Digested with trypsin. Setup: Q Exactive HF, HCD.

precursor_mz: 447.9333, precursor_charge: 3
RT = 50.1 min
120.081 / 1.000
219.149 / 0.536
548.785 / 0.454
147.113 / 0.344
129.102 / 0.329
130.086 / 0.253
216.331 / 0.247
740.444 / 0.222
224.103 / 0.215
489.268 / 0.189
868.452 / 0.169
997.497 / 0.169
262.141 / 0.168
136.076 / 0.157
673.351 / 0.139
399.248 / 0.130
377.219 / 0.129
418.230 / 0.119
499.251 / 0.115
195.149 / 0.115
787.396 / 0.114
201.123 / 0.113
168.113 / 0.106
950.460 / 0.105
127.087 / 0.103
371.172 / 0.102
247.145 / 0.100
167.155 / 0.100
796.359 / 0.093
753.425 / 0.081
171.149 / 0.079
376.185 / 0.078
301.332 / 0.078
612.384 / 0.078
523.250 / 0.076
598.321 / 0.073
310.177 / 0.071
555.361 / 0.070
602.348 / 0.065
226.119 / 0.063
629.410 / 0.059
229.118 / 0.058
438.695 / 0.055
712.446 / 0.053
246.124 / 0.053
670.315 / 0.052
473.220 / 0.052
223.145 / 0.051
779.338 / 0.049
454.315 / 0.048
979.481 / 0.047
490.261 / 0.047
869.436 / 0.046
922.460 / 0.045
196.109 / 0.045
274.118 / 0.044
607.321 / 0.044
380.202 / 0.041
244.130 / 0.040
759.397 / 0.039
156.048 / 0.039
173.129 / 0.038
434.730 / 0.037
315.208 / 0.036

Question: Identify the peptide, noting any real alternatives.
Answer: IRIATGQIAGVDK - firm

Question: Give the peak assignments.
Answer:
| m/z | ion |
|---|---|
| 127.087 | b2-NH3 2+ |
| 129.102 | y1-H2O |
| 130.086 | y1-NH3 |
| 147.113 | y1 |
| 219.149 | b4-NH3 2+ |
| 244.130 | y2-H2O |
| 262.141 | y2 |
| 418.230 | y4 |
| 454.315 | b4 |
| 489.268 | y5 |
| 555.361 | b5 |
| 602.348 | y6 |
| 612.384 | b6 |
| 712.446 | a7 |
| 740.444 | b7 |

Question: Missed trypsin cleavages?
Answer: The count is 1, after R2.